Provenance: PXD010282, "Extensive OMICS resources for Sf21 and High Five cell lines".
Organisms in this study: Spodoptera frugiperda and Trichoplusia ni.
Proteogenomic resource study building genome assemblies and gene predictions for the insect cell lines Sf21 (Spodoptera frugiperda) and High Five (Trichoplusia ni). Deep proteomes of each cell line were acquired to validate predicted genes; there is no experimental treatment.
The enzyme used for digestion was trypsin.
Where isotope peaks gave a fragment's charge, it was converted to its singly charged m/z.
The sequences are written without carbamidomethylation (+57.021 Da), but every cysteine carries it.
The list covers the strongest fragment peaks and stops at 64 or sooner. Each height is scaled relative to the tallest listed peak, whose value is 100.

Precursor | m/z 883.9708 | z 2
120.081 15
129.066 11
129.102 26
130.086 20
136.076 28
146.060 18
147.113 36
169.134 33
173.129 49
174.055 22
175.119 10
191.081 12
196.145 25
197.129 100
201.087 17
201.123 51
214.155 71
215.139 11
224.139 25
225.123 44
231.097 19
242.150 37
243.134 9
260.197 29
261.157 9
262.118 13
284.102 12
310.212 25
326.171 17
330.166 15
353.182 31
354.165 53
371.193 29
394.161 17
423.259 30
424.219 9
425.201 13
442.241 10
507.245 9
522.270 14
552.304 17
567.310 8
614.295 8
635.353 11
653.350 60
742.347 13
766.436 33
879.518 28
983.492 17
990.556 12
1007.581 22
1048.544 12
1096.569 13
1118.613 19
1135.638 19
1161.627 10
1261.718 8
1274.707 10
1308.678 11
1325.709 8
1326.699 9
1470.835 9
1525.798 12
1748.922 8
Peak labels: 197.129 [int(IT-H2O)]; 214.155 [a2]; 653.350 [y5]; 354.165 [b3-NH3]; 225.123 [b2-NH3]; 242.150 [b2]; 147.113 [y1]; 766.436 [y6]; 353.182 [b3-H2O]; 423.259 [y3]; 371.193 [b3]; 260.197 [y2]; 879.518 [y7]; 136.076 [immonium Y]; 129.102 [y1-H2O]; 224.139 [b2-H2O]; 1007.581 [y8]; 130.086 [y1-NH3]; 231.097 [int(TE)]; 1118.613 [y9-NH3]; 1135.638 [y9]; 201.087 [int(EA)]; 983.492 [b8-H2O]; 552.304 [y4]; 394.161 [int(TEY)]; 262.118 [int(AW(kyn))]; 1096.569 [b9-H2O]; 742.347 [b6-H2O]; 425.201 [b4-NH3]; 1525.798 [y12]; 990.556 [y8-NH3]; 1308.678 [y10-NH3]; 215.139 [int(IT)]; 243.134 [int(LE)]; 424.219 [b4-H2O]; 507.245 [int(ITEY)]; 1325.709 [y10]; 614.295 [b5-H2O]
Ranked matches:
1) QLEAW(kyn)QQLITEYLK (prob. 0.90)
Mods: oxidation to kynurenine on W5; Formula: C81H127N19O25; Calculated mass: 1765.9251 Da; Precursor error: +1.1 ppm; Bond coverage: 12 of 13; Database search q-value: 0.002; Neutral mass: 1765.927 Da